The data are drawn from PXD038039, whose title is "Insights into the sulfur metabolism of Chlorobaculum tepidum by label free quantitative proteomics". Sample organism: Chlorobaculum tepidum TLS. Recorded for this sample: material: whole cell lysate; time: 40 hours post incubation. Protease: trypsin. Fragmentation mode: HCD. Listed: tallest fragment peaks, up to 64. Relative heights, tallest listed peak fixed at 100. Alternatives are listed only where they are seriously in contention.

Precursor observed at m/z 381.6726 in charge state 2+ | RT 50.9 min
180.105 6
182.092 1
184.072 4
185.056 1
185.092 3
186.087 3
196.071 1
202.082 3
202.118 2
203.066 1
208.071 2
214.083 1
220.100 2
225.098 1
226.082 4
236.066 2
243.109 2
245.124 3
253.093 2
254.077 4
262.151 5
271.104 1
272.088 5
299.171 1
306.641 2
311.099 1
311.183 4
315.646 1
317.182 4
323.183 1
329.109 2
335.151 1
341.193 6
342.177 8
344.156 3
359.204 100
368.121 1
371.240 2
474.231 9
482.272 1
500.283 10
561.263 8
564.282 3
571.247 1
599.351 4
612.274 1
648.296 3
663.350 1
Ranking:
1) GGSSDPSR (secure, 99%)
Modified residues: none | Formula: C28H47N11O14 | Precursor error: +0.3 ppm | Explained intensity: 66% | Bond coverage: 5 of 7 | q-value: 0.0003 | Taxon: Chlorobaculum tepidum | Observed mass: 761.331 Da | Cleavage: one end was not made by the enzyme | Residues whose order the peaks leave open: S7-R8
Peak labels:
  184.072 b3-H2O
  185.056 int SD-H2O
  185.092 int PS
  202.082 b3
  203.066 int SD
  245.124 y2-NH3
  262.151 y2
  271.104 b4-H2O
  315.646 y6-H2O++
  341.193 y3-H2O
  342.177 y3-NH3
  344.156 y7-H2O++
  359.204 y3
  474.231 y4
  561.263 y5
  648.296 y6